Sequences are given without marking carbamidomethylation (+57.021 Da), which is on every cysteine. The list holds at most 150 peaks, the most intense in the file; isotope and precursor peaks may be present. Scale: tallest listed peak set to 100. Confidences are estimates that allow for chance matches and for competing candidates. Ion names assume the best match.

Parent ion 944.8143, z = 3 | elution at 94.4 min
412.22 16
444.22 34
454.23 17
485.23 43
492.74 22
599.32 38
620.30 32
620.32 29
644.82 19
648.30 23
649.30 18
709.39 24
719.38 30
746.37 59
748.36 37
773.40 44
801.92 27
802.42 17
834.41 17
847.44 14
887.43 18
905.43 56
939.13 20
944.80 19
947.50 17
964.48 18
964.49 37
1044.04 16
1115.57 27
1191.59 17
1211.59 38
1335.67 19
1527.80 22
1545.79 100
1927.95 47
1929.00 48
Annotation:
- internal PLGSG, 412.22
- b_6, 485.23
- y_5, 599.32
- a_7, 620.30
- b_7, 648.30
- b_7 isotope, 649.30
- y_6, 746.37
- y_15++, 773.40
- y_16++, 801.92
- y_16++ isotope, 802.42
- b_9, 834.41
- y_7, 847.44
- b_10-H2O, 887.43
- b_10, 905.43
- precursor-NH3+++, 939.13
- y_19++, 964.49
- b_12, 1115.57
- y_11, 1191.59
- y_13, 1335.67
- y_15-H2O, 1527.80
- y_15, 1545.79
- y_19, 1927.95
Match: PAGSTAYVSAPIDGPLGSGSTVTFSFFAK
Chance of being right: 90%
Close rivals: none
Chemical formula: C130H194N30O41; Calculated mass: 2831.4018 Da; Error: +6.8 ppm; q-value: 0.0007; Observed mass: 2831.421 Da; Stretches of unproven order: P1-A6, V8-S9, P11-I12, P15-L16, G17-S18, G19-V22, S25-K29

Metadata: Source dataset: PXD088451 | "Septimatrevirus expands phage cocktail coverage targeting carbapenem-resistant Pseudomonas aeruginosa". Proteolytic enzyme: trypsin. Instrument of acquisition: timsTOF HT.